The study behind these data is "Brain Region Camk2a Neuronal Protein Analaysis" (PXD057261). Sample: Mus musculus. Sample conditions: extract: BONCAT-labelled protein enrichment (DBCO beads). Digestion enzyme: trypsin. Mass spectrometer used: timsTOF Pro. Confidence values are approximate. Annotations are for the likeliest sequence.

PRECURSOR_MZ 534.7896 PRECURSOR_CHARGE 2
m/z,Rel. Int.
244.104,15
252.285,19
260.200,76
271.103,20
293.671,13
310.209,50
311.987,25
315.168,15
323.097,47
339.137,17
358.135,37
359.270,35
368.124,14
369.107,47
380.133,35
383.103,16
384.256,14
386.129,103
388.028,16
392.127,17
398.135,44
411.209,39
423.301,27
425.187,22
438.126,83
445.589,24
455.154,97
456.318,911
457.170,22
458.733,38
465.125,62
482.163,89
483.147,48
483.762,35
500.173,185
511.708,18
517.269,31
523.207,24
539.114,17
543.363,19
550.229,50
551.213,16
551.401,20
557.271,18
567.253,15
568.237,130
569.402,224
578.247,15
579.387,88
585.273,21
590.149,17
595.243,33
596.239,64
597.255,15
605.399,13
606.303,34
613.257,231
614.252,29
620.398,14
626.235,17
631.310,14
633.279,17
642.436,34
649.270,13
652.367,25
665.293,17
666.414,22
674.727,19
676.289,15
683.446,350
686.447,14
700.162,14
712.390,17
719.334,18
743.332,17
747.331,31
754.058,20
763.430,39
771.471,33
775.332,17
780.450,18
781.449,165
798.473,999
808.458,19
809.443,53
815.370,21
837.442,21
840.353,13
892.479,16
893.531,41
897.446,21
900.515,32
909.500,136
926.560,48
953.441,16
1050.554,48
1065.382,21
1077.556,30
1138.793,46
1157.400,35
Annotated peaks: 798.473 = y7; 456.318 = y4; 683.446 = y6; 613.257 = b6; 569.402 = y5; 500.173 = b5; 781.449 = y7-NH3; 909.500 = y8-NH3; 386.129 = b4; 482.163 = b5-H2O; 260.200 = y2; 483.147 = b5-NH3; 369.107 = b4-NH3; 358.135 = a4; 359.270 = y3; 483.762 = y9-NH3++; 595.243 = b6-H2O; 666.414 = y6-NH3; 271.103 = b3; 368.124 = b4-H2O
Top candidate: [Formyl]-GGQDNIPVLK, 75%